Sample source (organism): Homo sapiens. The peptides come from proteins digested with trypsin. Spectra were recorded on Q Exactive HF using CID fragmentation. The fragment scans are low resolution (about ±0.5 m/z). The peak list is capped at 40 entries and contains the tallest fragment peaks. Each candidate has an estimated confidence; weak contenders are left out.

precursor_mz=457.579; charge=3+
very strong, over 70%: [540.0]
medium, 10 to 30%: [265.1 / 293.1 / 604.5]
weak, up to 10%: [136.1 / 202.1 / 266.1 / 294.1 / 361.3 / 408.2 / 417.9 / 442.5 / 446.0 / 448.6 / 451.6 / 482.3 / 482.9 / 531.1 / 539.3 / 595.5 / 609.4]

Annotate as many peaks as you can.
{"y3(2+) +NK(tmtpro)R": 361.3, "y4(2+) +I": 417.9, "y5(2+) +E": 482.3, "y6(2+) +D": 540.0, "y7(2+) +E": 604.5, "b2 +YE": 293.1, "y7-H2O(2+)": 595.5, "a2": 265.1, "precursor-H2O(3+)": 451.6}

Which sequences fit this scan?
1. YEDEINK(tmtpro)R - 0.99

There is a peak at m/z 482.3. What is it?
Assignment for m/z 482.3: y5(2+), i.e. the last 5 residues (EINKR), charge 2+.

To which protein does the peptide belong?
Keratin, type II cytoskeletal 75 (KRT75, O95678), residues 239 to 246 (shared; other genes: 10).